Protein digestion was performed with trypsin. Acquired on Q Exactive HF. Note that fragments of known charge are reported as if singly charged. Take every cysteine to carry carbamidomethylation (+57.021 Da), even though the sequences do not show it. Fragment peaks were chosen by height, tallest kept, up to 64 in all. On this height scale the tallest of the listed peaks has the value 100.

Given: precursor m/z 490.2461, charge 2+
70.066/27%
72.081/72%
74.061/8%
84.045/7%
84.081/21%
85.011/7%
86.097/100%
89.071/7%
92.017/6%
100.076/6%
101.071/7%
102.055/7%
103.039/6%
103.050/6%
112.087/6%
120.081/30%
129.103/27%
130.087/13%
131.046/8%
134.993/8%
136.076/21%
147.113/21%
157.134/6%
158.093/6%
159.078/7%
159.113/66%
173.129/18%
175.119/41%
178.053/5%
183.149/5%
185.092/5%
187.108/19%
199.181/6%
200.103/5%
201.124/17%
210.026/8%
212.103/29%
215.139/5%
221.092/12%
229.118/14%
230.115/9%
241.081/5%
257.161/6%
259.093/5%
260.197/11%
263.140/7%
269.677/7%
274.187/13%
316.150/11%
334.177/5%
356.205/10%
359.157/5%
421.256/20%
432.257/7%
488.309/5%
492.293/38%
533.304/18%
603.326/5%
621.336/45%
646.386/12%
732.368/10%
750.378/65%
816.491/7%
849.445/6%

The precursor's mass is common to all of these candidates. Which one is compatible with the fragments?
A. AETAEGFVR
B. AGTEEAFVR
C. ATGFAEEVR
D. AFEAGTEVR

B

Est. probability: 99%
Marked peaks:
- 72.081: imm. V
- 74.061: imm. T
- 84.045: imm. E-H2O
- 101.071: a2
- 102.055: imm. E
- 112.087: imm. R-NH3
- 120.081: imm. F
- 158.093: y1-NH3
- 175.119: y1
- 212.103: b3-H2O
- 230.115: b3
- 257.161: y2-NH3
- 274.187: y2
- 359.157: b4
- 421.256: y3
- 492.293: y4
- 603.326: y5-H2O
- 621.336: y5
- 732.368: y6-H2O
- 750.378: y6